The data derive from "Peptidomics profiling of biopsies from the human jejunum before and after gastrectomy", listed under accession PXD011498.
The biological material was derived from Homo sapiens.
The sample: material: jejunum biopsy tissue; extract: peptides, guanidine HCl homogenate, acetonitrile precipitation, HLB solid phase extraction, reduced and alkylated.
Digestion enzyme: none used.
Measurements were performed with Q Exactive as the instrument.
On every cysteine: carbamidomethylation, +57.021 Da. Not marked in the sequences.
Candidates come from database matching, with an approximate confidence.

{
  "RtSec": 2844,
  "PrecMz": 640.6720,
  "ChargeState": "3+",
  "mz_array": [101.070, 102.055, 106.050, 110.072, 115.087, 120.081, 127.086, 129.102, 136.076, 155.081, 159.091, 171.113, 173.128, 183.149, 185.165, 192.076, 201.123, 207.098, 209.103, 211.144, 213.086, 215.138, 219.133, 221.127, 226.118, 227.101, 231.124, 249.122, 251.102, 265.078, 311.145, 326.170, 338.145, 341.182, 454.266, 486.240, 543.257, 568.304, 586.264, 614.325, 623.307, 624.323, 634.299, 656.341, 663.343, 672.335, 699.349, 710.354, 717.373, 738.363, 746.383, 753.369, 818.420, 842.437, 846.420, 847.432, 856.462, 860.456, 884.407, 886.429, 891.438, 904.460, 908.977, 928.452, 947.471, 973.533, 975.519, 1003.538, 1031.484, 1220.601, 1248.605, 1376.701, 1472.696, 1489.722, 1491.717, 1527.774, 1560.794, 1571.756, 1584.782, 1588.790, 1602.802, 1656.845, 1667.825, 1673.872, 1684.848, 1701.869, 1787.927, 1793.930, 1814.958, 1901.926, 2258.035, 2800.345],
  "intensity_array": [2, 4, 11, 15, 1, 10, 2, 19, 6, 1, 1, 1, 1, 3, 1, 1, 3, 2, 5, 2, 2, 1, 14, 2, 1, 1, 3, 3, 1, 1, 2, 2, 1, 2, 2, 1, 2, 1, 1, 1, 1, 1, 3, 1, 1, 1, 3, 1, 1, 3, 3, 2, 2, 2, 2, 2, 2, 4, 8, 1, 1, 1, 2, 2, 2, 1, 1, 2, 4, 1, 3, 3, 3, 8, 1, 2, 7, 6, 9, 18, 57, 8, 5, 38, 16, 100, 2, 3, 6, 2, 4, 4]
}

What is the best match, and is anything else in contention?
* LPDKNMFTINRNTGVIS (high, 99%)

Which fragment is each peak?
106.050 = y1; 219.133 = y2; 860.456 = y8; 973.533 = y9; 211.144 = b2; 326.170 = b3; 454.266 = b4; 568.304 = b5; 699.349 = b6; 846.420 = b7; 947.471 = b8; 1602.802 = b14; 1701.869 = b15; 1814.958 = b16; 201.123 = y2-H2O; 842.437 = y8-H2O; 1527.774 = b13-H2O; 1584.782 = b14-H2O; 1684.848 = b15-NH3; 183.149 = a2; 818.420 = a7; 1673.872 = a15; 213.086 = int PD; 215.138 = int TI; 221.127 = int FT-CO; 249.122 = int FT; 341.182 = int PDK; 486.240 = int NRNT; 586.264 = int PDKNM; 120.081 = imm F

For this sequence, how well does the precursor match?
With a calculated m/z of 640.6718, the error comes to +0.4 ppm.